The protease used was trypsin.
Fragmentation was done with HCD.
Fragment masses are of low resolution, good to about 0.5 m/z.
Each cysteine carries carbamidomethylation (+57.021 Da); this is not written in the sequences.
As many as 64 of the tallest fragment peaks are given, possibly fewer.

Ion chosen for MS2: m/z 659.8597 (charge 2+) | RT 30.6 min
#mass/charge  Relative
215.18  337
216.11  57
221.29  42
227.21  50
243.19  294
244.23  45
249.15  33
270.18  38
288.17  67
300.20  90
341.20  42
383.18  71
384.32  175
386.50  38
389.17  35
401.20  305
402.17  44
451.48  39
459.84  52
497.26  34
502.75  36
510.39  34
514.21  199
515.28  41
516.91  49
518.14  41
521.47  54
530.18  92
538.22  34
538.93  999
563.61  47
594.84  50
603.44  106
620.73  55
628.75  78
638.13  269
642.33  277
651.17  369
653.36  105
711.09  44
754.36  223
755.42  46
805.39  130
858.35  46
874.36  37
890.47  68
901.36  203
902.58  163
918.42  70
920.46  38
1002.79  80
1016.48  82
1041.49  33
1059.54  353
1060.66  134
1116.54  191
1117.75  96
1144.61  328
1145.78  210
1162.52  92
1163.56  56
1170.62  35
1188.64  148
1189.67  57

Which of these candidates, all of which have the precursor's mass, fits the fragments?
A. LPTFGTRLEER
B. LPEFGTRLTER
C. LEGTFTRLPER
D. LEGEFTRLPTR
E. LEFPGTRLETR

Pick C, LEGTFTRLPER. Count the b and y ions that match: 3 for A, 4 for B, 12 for C, 8 for D and 6 for E.

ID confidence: 99%
Assignments: a2 (215.18); b2 (243.19); b3 (300.20); y3 or b4 (401.20); y4-17 (497.26); y8(2+) (510.39); y4 (514.21); y4 M+1 (515.28); b5-18 (530.18); y9(2+) (538.93); y10(2+) (603.44); precursor-18(2+) (651.17); y5-17 (653.36); y6-17 (754.36); y6-17 M+1 (755.42); b7 (805.39); a8 (890.47); y9-17 (1059.54); y9-17 M+1 (1060.66); b10 (1144.61); b10 M+1 (1145.78); y10-17 (1188.64); y10-17 M+1 (1189.67)